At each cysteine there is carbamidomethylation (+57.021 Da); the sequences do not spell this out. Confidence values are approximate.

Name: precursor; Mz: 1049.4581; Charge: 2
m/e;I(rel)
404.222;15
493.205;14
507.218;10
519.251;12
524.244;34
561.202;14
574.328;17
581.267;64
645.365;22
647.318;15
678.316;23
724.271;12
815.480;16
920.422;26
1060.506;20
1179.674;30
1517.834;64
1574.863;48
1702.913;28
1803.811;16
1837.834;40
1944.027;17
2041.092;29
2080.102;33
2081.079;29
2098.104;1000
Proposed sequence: MEWNYDAQVN[+0.9840]AQQWADK
Reliability: toss-up, 45%
Alternative assignments: MEWNYDAQVNAQQWADK picked at isotope +1 (long shot, 20%); MEWNYDAQVNAQ[+0.9840]QWADK (long shot, 15%); other (long shot, 20%)
Observed mass: 2096.902 Da
Identified fragments (first sequence):
y4	519.25
y5 +Q	647.32
y9	1060.51
y15	1837.83
b4	561.20
b5 +Y	724.27

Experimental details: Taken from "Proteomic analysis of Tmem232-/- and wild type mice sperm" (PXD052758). Biological source: Mus musculus. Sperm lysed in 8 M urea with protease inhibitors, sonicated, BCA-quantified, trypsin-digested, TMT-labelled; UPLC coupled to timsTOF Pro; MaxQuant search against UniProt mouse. Sample details: material: sperm from caudal epididymis; time: 8 weeks old; multiplexed genotypes: Tmem232 knockout and wild type. Digestion: trypsin. Data were collected on timsTOF Pro. The software merged each recognised isotope cluster into one peak at charge 1.